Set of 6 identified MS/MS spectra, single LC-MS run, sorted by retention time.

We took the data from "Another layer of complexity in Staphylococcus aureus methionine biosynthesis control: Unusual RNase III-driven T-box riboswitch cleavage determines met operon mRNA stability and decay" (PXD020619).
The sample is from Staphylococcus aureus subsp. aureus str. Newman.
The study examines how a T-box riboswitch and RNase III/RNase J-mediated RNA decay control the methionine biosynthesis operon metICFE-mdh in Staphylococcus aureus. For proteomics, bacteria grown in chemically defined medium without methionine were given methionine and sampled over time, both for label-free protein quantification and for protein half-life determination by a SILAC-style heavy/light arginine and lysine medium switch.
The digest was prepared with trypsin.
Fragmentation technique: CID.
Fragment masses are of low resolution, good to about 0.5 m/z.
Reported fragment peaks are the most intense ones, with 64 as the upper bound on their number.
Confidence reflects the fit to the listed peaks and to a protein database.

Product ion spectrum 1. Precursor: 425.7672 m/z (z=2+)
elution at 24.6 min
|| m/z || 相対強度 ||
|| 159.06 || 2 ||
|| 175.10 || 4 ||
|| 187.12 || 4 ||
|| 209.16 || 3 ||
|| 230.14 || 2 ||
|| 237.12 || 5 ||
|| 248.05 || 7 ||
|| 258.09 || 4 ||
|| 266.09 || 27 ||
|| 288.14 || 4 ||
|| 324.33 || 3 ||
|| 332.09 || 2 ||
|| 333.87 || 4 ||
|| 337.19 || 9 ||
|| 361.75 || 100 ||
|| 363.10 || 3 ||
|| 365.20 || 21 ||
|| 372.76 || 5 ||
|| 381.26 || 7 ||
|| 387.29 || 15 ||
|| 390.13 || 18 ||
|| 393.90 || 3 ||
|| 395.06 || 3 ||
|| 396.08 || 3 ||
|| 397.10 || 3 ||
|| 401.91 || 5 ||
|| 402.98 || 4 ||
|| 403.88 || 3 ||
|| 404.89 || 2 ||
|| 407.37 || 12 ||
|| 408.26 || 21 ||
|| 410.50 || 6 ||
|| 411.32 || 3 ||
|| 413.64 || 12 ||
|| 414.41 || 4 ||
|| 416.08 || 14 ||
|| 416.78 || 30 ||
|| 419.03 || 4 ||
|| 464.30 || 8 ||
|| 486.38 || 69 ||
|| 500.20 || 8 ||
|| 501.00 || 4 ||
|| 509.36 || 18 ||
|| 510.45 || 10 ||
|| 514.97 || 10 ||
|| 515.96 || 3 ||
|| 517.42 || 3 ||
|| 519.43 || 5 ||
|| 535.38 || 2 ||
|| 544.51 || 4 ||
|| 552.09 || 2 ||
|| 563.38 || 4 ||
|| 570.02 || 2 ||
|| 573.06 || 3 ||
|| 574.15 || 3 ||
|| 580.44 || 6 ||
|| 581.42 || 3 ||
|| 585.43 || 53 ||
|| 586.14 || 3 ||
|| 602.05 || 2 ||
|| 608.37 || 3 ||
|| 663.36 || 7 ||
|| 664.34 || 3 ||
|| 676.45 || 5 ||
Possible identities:
- AGHVVVIR: 99%
Labelled peaks: 175.10 y1+; 248.05 b3-H2O+; 266.09 b3+; 288.14 y2+; 337.19 a4+; 361.75 y6++; 365.20 b4+; 387.29 y3+; 416.78 prec-H2O++; 464.30 b5+; 486.38 y4+; 563.38 b6+; 585.43 y5+; 676.45 b7+

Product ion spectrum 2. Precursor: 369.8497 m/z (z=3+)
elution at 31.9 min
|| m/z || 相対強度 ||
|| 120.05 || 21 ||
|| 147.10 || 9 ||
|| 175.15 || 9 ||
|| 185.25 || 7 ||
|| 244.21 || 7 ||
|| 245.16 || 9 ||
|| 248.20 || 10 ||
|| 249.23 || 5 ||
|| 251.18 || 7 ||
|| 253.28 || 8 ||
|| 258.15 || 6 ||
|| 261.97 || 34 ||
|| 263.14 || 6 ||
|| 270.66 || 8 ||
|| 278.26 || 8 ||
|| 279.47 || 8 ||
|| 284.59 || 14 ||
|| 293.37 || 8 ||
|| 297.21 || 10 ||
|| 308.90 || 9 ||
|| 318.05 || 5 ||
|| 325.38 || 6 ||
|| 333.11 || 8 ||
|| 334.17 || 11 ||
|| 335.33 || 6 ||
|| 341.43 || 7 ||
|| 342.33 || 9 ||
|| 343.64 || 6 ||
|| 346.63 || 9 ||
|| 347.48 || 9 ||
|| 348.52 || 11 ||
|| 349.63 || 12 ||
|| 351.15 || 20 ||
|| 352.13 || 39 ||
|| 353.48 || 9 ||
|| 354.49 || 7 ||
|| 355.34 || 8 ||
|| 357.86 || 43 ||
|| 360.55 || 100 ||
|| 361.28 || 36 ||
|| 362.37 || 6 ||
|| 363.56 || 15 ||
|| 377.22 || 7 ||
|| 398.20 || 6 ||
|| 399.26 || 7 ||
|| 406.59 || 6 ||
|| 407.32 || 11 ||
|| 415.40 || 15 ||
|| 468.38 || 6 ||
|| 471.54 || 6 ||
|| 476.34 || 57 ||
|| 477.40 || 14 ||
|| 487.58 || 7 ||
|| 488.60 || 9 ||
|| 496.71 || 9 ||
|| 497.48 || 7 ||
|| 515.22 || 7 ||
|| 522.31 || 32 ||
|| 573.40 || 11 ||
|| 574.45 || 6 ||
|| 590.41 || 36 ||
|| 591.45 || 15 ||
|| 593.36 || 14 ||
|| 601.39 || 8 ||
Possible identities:
- DGKLTADEMK: 99%
Labelled peaks: 147.10 y1+; 261.97 y4++; 278.26 y2+; 297.21 y5++; 351.15 b7++; 407.32 y3+; 468.38 y8++; 496.71 y9++; 515.22 b5+; 522.31 y4+; 593.36 y5+

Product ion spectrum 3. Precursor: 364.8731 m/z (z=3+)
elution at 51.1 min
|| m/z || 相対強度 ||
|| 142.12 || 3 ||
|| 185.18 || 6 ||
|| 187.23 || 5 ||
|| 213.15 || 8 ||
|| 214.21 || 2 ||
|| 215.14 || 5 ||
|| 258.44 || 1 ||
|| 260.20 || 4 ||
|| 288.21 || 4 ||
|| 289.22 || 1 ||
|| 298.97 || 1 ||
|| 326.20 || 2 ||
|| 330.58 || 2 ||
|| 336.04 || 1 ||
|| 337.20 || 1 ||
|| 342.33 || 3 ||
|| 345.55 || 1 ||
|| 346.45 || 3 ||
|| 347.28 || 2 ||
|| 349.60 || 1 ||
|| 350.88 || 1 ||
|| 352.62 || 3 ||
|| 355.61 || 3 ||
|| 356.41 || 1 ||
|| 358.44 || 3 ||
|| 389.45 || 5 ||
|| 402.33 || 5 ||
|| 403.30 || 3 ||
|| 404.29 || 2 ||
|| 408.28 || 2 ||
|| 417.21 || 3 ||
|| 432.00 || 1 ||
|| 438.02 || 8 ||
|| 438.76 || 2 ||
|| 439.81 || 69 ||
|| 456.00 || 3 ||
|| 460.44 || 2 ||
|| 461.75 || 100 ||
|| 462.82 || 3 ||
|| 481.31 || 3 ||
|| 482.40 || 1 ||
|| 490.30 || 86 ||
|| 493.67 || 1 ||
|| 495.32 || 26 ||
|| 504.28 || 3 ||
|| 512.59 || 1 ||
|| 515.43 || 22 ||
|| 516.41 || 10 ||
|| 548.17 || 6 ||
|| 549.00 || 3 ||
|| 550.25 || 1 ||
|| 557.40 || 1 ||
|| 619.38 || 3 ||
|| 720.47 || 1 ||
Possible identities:
- ITAFRDELK: 99%
Labelled peaks: 187.23 a2+; 215.14 b2+; 260.20 y2+; 417.21 b7++; 439.81 y7++; 490.30 y8++; 504.28 y4+

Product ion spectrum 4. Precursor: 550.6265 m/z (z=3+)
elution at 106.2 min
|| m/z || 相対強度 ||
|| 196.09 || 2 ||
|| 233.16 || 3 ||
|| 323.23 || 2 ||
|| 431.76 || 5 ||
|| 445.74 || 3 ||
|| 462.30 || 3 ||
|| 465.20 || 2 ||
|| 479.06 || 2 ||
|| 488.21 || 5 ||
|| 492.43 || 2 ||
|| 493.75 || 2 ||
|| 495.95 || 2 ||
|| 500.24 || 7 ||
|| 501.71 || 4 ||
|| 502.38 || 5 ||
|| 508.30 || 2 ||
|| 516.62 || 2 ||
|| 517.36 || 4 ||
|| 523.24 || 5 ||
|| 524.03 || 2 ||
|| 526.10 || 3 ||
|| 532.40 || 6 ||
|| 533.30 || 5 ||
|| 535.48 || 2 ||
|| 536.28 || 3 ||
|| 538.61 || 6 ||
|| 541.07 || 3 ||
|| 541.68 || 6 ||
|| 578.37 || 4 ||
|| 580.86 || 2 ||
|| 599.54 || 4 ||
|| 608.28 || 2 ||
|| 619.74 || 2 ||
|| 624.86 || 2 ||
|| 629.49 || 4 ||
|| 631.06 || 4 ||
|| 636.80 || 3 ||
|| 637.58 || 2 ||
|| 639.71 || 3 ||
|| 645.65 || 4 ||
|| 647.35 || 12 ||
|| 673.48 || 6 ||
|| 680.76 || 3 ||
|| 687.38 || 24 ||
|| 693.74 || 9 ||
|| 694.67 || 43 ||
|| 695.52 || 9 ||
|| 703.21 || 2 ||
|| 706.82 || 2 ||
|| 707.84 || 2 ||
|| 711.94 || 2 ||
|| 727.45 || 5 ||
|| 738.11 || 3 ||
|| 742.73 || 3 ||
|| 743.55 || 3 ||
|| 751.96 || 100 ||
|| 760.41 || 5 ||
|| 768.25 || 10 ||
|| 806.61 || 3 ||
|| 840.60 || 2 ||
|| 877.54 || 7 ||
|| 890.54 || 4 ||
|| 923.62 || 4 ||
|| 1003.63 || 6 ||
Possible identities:
- VKEIEQYIKELEE: 99%
Labelled peaks: 445.74 b7++; 462.30 y7++; 631.06 b10++; 647.35 y5+; 687.38 b11++; 711.94 y11++; 727.45 b6+; 751.96 b12++; 760.41 y6+; 890.54 b7+; 923.62 y7+; 1003.63 b8+

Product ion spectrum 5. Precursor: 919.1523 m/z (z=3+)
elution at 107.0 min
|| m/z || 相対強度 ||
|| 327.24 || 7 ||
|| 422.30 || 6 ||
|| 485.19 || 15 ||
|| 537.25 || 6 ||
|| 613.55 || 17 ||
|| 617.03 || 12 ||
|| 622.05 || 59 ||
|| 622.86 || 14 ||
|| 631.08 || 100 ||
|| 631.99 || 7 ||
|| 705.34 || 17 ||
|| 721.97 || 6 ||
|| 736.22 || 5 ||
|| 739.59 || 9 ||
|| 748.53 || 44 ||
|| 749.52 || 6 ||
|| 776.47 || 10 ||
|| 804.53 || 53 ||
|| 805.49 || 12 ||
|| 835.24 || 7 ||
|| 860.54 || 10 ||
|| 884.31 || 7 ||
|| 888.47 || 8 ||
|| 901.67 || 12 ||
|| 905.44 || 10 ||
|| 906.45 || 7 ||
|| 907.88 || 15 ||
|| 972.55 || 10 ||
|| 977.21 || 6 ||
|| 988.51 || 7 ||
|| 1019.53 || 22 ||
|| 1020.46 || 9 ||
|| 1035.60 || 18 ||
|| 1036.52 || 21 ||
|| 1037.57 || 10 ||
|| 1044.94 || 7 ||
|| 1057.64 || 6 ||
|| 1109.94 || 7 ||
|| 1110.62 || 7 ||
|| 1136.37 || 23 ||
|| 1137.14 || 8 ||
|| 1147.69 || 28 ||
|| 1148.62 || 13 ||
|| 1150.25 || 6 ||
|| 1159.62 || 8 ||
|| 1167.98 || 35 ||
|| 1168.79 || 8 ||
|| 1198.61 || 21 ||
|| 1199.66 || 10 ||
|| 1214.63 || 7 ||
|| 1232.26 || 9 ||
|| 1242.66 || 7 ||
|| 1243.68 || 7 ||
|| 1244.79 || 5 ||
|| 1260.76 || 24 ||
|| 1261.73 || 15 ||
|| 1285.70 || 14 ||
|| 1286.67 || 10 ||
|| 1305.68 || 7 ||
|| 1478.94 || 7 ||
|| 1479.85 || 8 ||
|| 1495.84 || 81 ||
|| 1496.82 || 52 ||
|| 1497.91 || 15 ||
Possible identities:
- NRVDGYVTNKLPLSYNGTIIDQFK: 99%
Labelled peaks: 422.30 y3+; 485.19 b4+ or b13-H2O+++; 537.25 y4+; 622.05 b11-H2O++; 631.08 b11++; 705.34 b6+; 736.22 b13++; 739.59 y13-H2O++; 748.53 y13++; 776.47 a7+; 804.53 b7+; 805.49 b7+ isotope; 888.47 b8-NH3+; 905.44 b8+; 906.45 b8+ isotope; 1019.53 b9+; 1020.46 b9+ isotope; 1035.60 y9+; 1136.37 y20++; 1147.69 b10+; 1148.62 b10+ isotope; 1167.98 b21++; 1198.61 y10+; 1199.66 y10+ isotope; 1260.76 b11+; 1261.73 b11+ isotope; 1285.70 y11+; 1286.67 y11+ isotope; 1495.84 y13+; 1496.82 y13+ isotope

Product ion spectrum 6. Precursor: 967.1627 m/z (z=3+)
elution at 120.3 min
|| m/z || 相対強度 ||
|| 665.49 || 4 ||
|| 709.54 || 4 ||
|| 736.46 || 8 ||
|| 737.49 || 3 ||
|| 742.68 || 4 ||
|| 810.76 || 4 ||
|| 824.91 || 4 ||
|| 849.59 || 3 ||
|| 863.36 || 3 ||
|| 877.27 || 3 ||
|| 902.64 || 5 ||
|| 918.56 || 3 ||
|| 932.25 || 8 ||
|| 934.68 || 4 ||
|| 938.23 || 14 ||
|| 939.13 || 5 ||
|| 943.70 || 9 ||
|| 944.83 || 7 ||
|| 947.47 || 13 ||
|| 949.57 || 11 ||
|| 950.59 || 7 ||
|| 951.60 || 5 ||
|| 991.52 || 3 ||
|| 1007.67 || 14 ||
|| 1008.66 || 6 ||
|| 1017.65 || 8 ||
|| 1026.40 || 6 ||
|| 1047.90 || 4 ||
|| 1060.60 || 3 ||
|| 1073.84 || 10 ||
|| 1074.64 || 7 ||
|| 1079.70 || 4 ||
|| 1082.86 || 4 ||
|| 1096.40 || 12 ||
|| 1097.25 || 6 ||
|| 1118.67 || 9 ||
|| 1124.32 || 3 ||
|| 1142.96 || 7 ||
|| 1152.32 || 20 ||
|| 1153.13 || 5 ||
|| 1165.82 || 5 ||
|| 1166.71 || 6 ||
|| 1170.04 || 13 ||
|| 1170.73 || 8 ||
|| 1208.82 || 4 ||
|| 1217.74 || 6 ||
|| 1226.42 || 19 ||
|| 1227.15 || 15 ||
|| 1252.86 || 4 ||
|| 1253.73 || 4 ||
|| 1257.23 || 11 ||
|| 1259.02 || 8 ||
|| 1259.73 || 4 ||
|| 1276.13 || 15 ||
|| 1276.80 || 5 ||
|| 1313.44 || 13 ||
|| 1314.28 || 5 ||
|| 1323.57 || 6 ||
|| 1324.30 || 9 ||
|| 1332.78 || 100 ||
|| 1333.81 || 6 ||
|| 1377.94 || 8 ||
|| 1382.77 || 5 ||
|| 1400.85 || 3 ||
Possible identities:
- HVLVIFPHPDDETFSSAGTLANYIQK: 99%
Labelled peaks: 665.49 y5+; 709.54 b6+; 736.46 y6+; 737.49 y6+ isotope; 849.59 y7+; 938.23 b17-H2O++; 943.70 b8+; 1007.67 y9+; 1008.66 y9+ isotope; 1073.84 b20-H2O++; 1096.40 y20++; 1165.82 y11+; 1170.04 y21++; 1226.42 y22++; 1276.13 y23++; 1313.44 b24++